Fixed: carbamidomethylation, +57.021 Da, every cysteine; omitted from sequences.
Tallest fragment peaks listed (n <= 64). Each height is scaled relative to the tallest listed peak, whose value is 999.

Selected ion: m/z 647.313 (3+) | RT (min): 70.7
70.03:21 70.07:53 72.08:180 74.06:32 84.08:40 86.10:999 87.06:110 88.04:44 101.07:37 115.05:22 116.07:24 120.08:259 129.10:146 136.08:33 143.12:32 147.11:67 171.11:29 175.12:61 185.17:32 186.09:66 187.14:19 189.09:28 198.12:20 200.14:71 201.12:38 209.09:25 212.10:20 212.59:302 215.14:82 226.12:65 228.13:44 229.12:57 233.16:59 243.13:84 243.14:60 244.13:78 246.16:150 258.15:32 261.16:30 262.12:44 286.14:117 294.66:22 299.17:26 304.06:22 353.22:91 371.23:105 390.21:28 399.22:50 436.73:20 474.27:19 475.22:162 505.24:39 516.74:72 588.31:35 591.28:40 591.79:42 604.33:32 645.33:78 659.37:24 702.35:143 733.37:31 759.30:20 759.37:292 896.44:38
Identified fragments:
175.12	y1
246.16	y2
475.22	y4
588.31	y5
294.66	y5²⁺
645.33	y6
702.35	y7
759.37	y8
436.73	y9²⁺
243.14	b2
390.21	b3
505.24	b4
591.28	b11²⁺
226.12	b2-NH3
87.06	a1
115.05	int GG
143.12	int LG-CO
171.11	int LG
189.09	int ST
200.14	int NL-CO
228.13	int NL
262.12	int FN
74.06	T immonium
84.08	K-NH3 immonium
86.10	L/I immonium
88.04	D immonium
120.08	F immonium
591.79	b11²⁺ isotope
Rank 1: NKFDSTGGFNLGGGINDAR (firm, 99%)
PTMs: none
Molecular formula: C82H126N26O29
Theoretical neutral mass: 1938.9184 Da
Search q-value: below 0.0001
Organism: Cryptococcus neoformans
Observed mass: 1938.917 Da
Residues whose order the peaks leave open: N1-K2, S5-N10, N16-D17

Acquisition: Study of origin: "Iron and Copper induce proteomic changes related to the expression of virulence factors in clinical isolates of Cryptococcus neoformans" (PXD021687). This sample is of Cryptococcus neoformans VNI origin. Sample conditions: strain: clinical isolate 2807 (VNI); material: cytoplasmic protein extract of yeast cells; medium: minimal medium. The sample was digested using trypsin. Mass spectrometer used: Q Exactive HF.